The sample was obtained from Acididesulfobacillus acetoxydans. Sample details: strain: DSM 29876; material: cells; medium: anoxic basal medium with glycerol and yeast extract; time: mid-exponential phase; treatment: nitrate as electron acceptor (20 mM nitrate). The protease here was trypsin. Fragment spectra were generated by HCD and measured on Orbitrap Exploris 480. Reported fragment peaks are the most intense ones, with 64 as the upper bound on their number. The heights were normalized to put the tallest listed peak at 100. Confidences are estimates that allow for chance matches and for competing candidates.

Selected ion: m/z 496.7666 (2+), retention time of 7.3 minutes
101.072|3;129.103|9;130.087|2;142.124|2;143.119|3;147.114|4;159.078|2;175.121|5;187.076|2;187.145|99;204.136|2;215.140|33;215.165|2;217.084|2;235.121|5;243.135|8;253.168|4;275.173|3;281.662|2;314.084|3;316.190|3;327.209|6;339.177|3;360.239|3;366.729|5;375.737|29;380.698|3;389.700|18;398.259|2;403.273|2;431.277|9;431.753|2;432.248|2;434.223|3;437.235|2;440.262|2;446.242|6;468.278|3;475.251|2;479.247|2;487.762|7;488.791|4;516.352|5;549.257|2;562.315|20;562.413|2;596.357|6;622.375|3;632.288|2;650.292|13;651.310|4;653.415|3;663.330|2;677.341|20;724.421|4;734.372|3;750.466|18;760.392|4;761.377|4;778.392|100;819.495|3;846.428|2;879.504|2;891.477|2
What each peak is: y1 +K 147.11 | y3 +GR 360.24 | y4 +A 431.28 | y5 +M 562.32 | y5++ 281.66 | y6 +D 677.34 | y6++ 339.18 | y7 +T 778.39 | y7++ 389.70 | y8 +I 891.48 | y8++ 446.24 | b2 +TI 215.14 | b3 +T 316.19 | b8 846.43 | y1-H2O 129.10 | y1-NH3 130.09 | y7-H2O 760.39 | y7-NH3 761.38 | y7-H2O++ 380.70 | y8-H2O++ 437.24 | a2 187.15 | p-H2O++ 487.76 | int TD 217.08
Candidates:
#1 TITDMAGRK: almost certain
Mods: none
Calculated mass: 991.5121 Da
Precursor error: +6.6 ppm
Bond coverage: 7 of 8
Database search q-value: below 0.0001
Taxon: Acididesulfobacillus acetoxydans
Observed mass: 991.519 Da